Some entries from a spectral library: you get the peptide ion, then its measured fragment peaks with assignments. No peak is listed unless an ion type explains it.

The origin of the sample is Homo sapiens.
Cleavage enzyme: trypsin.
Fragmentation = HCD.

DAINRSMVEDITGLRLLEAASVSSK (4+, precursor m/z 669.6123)
(102.056; 150) [immonium E]
(104.054; 81) [immonium M]
(129.103; 336) [y1-H2O]
(130.087; 161) [y1-NH3]
(147.114; 191) [y1]
(159.077; 307) [a2]
(187.072; 216) [b2]
(215.140; 161) [internal IT]
(234.146; 138) [y2]
(243.135; 137) [internal LE]
(321.179; 197) [y3]
(344.149; 73) [internal VED]
(657.334; 138) [b6]
(665.891; 439) [y13++]
(716.414; 999) [y14++]
(772.962; 255) [y15++]
(788.370; 301) [b7]
(792.758; 235) [y22+++]
(830.470; 667) [y16++]
(859.451; 64) [a8]
(885.987; 123) [y17-H2O++]
(887.444; 239) [b8]
(894.998; 317) [y17++]
(1131.507; 377) [b10]
Match probability: 99%

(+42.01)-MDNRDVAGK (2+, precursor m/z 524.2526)
(104.054; 153) [immonium M]
(129.103; 999) [y1-H2O]
(130.087; 596) [y1-NH3]
(146.064; 299) [a1]
(147.113; 795) [y1]
(174.059; 237) [b1]
(186.125; 239) [y2-H2O]
(187.109; 103) [y2-NH3]
(204.135; 787) [y2]
(228.136; 83) [internal VAG]
(275.173; 353) [y3]
(374.242; 234) [y4]
(380.210; 436) [y7++]
(437.726; 107) [y8++]
(674.257; 635) [b5]
(773.330; 369) [b6]
(816.370; 202) [a7]
(844.364; 480) [b7]
(857.408; 97) [y8-NH3]
(874.442; 215) [y8]
(901.388; 385) [b8]
Match probability: 99%